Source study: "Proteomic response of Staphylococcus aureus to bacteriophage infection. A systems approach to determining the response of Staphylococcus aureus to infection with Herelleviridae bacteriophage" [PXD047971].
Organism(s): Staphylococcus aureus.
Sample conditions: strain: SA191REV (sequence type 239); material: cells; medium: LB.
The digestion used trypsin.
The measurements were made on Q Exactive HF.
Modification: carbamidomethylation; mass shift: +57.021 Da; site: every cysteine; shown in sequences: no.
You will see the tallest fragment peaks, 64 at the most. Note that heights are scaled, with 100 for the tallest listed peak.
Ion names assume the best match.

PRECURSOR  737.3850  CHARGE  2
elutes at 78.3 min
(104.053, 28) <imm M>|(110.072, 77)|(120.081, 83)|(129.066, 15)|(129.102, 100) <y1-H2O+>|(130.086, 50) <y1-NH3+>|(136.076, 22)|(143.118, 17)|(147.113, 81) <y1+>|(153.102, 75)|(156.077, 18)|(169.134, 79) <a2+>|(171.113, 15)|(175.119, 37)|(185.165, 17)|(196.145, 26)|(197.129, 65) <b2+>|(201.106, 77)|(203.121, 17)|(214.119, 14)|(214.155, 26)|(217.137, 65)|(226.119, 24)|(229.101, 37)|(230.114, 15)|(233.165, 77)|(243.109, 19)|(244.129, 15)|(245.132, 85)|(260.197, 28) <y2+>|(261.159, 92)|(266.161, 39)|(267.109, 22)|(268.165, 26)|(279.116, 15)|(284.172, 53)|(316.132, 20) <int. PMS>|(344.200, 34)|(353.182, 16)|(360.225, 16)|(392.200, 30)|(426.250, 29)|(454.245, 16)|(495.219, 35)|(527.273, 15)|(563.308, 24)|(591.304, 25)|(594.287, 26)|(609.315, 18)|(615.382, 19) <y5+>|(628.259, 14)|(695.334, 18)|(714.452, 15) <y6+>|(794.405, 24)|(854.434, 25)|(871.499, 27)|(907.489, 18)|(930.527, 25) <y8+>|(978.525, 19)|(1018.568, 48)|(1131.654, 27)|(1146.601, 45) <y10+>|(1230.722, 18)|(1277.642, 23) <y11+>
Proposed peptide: VPMSESEVNQLLK, secure, 99%
PTMs: none; Share of listed intensity explained: 26%; Cleavages seen: 7 of 12; Neutral mass: 1472.755 Da; Order not fixed by the main ion series: V1-P2, S4-E5, S6-E7, N9-L11